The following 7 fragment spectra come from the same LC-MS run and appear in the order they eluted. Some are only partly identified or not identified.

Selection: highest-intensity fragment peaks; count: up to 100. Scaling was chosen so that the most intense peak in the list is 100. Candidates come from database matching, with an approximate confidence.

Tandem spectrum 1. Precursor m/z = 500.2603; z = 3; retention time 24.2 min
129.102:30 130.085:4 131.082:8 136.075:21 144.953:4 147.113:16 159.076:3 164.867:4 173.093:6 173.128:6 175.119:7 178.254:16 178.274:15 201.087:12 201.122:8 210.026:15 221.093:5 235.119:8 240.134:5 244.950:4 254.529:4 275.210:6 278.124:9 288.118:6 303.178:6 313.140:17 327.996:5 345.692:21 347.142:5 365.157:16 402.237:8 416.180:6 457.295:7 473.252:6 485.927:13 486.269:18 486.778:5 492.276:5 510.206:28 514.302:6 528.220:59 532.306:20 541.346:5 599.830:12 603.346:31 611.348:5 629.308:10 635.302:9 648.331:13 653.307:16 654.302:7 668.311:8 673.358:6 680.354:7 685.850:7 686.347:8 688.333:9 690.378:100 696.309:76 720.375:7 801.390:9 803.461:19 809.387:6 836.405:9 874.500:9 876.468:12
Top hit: (+43.01)-PHSYPALSAEQKK
Match probability: 90%
Elemental formula: C66H103N19O21
Marked peaks:
- 690.378: y6
- 696.309: b6
- 528.220: b4
- 603.346: y5
- 129.102: y1-H2O
- 510.206: b4-H2O
- 136.075: Imm-Y
- 345.692: y6^2
- 532.306: y4
- 803.461: y7
- 313.140: b5^2
- 147.113: y1
- 365.157: b3
- 201.087: internal AE
- 278.124: b2
- 874.500: y8
- 402.237: y7^2
- 201.122: internal LS
- 131.082: internal SA-CO
- 668.311: a6
- 809.387: b7
- 288.118: internal SAE
- 416.180: internal SAEQ
- 275.210: y2
- 173.128: internal LS-CO
- 173.093: internal AE-CO
- 514.302: y4-H2O
- 347.142: b3-H2O
- 130.085: y1-NH3
- 159.076: internal SA

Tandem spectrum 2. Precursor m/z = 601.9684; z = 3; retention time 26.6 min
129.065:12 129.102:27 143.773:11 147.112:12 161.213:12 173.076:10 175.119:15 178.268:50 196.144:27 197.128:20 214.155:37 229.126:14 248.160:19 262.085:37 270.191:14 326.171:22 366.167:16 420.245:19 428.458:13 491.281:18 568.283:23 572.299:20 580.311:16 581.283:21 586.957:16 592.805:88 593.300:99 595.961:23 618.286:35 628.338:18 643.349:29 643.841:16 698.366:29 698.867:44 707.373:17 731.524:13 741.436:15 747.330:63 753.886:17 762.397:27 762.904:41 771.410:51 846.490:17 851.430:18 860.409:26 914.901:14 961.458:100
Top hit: TC(+57.02)QQTWEKLHAATTK as its M+1 isotope
Match probability: 99%
Elemental formula: C77H123N23O25S
Marked peaks:
- 771.410: y13^2
- 698.867: y12-NH3^2
- 762.904: y13-NH3^2
- 262.085: b2
- 643.349: y11^2
- 698.366: y12-H2O^2
- 762.397: y13-H2O^2
- 129.102: y1-H2O
- 595.961: prec-NH3^3
- 248.160: y2
- 420.245: y4
- 851.430: y14^2
- 628.338: y6
- 491.281: y5
- 707.373: y12^2
- 741.436: y7
- 147.112: y1

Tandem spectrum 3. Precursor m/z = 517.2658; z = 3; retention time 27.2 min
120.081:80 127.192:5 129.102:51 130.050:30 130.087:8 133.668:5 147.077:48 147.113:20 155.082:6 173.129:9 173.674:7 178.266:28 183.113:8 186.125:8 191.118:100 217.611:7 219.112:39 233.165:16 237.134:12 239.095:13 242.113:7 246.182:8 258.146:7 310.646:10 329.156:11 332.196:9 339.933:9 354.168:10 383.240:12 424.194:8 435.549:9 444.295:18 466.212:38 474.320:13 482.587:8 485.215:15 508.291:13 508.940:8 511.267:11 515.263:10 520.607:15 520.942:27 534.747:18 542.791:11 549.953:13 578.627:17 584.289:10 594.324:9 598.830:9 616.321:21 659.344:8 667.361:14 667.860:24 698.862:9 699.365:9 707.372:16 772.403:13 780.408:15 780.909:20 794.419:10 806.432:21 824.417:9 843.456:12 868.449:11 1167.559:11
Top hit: (+43.01)-ERHPGSFDVVHVK
Match probability: 30%
Marked peaks:
- 120.081: Imm-F
- 129.102: y1-H2O
- 466.212: b3
- 147.113: y1
- 534.747: b9^2
- 485.215: b8^2
- 383.240: y3
- 843.456: y7
- 542.791: y10^2
- 1167.559: b10
- 511.267: prec-H2O^3
- 329.156: b2
- 354.168: b6^2
- 310.646: b5^2
- 584.289: b10^2
- 130.087: y1-NH3
- 246.182: y2
- 242.113: internal PGS

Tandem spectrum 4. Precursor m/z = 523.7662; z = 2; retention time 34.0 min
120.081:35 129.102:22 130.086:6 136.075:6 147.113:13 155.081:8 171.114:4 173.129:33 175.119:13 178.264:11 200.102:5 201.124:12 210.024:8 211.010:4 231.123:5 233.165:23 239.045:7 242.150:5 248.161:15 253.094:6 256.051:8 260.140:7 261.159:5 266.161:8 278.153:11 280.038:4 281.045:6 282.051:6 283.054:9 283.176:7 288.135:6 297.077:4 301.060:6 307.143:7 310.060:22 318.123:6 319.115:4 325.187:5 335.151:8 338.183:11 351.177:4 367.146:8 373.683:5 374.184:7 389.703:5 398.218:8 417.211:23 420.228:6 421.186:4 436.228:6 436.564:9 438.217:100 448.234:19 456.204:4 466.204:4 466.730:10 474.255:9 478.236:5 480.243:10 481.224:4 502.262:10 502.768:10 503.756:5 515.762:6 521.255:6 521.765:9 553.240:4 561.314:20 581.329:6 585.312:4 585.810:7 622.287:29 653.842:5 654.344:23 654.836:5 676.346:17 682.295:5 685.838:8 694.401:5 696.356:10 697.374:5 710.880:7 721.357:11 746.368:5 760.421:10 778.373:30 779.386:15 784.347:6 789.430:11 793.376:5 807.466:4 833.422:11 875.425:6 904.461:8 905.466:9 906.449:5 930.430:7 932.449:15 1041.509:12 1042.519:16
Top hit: (+43.01)-GIHDSFVTK
Match probability: 40%
Marked peaks:
- 120.081: Imm-F
- 417.211: y7^2
- 129.102: y1-H2O
- 248.161: y2
- 147.113: y1
- 833.422: y7
- 696.356: y6
- 130.086: y1-NH3
- 581.329: y5
- 682.295: b6-H2O
- 553.240: b5
- 466.204: b4
- 351.177: b3

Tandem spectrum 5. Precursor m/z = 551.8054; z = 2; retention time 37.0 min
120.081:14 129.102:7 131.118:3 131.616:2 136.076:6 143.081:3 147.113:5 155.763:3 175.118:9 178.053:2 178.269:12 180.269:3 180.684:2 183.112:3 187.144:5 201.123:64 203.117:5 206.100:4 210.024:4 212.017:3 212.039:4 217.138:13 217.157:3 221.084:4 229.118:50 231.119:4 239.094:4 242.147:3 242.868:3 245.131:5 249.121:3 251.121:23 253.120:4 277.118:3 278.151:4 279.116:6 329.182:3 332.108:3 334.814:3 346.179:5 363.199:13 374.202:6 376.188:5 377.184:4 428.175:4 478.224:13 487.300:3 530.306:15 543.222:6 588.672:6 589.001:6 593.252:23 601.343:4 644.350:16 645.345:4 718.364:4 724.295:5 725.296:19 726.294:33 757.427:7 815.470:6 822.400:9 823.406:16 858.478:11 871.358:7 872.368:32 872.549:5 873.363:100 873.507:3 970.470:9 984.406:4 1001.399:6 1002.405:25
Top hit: MLTINPSK(+43.01)R
Match probability: 40%
Marked peaks:
- 644.350: y5
- 530.306: y4
- 217.138: a2
- 858.478: y7
- 175.118: y1
- 757.427: y6
- 245.131: b2
- 346.179: b3

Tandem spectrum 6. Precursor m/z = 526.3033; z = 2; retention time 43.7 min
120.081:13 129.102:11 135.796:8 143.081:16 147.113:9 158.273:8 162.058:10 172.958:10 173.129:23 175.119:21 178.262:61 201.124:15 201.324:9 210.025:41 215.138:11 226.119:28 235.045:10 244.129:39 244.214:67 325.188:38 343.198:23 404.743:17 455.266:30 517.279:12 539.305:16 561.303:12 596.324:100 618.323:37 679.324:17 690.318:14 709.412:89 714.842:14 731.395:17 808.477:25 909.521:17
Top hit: (+43.01)-VTVLGHVQR
Match probability: 80%
Marked peaks:
- 596.324: y5
- 709.412: y6
- 244.129: b2
- 325.188: b3-H2O
- 455.266: y8^2
- 226.119: b2-H2O
- 808.477: y7
- 343.198: b3
- 173.129: internal TV-CO
- 175.119: y1
- 909.521: y8
- 404.743: y7^2
- 143.081: b1
- 539.305: y4
- 201.124: internal TV

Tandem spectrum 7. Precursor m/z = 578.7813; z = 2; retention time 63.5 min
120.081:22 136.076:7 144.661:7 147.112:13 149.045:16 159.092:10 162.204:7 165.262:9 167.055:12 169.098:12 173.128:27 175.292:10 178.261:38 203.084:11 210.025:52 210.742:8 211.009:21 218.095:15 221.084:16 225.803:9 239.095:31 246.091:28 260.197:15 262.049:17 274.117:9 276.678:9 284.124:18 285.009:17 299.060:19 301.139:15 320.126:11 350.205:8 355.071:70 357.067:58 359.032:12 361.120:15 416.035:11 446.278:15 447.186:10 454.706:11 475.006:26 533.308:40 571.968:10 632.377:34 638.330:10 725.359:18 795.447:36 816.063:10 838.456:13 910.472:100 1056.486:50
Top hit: NMDMEKFLK as its M+1 isotope
Match probability: 90%
Elemental formula: C50H82N12O15S2
Marked peaks:
- 910.472: y7
- 795.447: y6
- 246.091: b2
- 120.081: Imm-F
- 361.120: b3
- 218.095: a2
- 260.197: y2
- 147.112: y1

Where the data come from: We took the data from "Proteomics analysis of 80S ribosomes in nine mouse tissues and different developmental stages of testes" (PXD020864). The sample was sourced from Mus musculus. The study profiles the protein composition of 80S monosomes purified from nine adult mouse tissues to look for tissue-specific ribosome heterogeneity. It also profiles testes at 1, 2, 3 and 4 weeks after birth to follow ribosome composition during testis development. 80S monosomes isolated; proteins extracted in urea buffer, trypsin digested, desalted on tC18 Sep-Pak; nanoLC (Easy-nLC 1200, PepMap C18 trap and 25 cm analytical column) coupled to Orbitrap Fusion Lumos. Recorded for this sample: material: brain; time: adult; extract: 80S ribosome (monosome) proteins. Digestion protease: trypsin. The instrument in this experiment was Orbitrap Fusion Lumos; ions were fragmented by HCD.